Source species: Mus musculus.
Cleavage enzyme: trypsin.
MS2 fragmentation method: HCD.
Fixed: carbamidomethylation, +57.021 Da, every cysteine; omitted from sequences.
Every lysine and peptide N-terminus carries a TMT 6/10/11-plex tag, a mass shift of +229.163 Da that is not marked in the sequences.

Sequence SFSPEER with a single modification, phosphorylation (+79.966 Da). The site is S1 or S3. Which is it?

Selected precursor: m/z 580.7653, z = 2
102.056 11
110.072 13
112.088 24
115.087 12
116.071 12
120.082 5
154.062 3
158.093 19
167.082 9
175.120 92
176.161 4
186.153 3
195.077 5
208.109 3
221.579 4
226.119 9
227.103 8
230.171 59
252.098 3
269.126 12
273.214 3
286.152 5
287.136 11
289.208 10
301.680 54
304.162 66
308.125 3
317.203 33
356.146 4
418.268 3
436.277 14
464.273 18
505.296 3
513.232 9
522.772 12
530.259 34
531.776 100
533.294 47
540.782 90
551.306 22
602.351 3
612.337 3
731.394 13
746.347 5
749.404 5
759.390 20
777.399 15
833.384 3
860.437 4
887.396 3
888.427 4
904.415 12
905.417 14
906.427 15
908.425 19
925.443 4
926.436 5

The modification resides on S3; written in full, SFS(ph)PEER. Evidence: b1 at 317.203 and b2 at 464.273. Fits S3. Does not fit S1.

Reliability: high, 99%
What each peak is: 531.776 is precursor-H3PO4(2+), 175.120 is y1, 304.162 is y2, 230.171 is whole tag, 533.294 is b3-H3PO4, 530.259 is y4, 317.203 is b1, 112.088 is Imm-R-NH3, 759.390 is b5-H3PO4, 158.093 is y1-NH3, 464.273 is b2, 436.277 is a2, 287.136 is y2-NH3, 102.056 is Imm-E, 289.208 is a1, 513.232 is y4-NH3, 227.103 is internal PE, 120.082 is Imm-F, 746.347 is y6-H3PO4, 286.152 is y2-H2O, 888.427 is b6-H3PO4, 356.146 is internal PEE